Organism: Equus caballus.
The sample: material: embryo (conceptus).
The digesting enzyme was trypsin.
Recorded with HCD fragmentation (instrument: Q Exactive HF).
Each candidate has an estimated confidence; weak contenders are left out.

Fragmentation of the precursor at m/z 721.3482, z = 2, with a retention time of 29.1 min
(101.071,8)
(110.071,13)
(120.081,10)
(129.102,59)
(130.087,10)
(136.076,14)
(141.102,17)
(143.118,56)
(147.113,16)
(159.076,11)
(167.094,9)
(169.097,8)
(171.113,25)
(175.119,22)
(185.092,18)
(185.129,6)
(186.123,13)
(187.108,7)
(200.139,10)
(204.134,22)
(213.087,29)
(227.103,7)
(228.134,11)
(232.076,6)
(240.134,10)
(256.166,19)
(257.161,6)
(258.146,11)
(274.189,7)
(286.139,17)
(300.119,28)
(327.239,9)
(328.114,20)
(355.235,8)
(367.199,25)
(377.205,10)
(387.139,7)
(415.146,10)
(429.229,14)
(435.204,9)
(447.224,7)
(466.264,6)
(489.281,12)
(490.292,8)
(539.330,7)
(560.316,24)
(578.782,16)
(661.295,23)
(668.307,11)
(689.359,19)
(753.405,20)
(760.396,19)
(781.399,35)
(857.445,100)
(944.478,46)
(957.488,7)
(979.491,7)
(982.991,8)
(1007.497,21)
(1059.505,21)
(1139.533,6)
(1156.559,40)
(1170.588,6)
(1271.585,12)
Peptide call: unassigned
Measured neutral mass: 1440.682 Da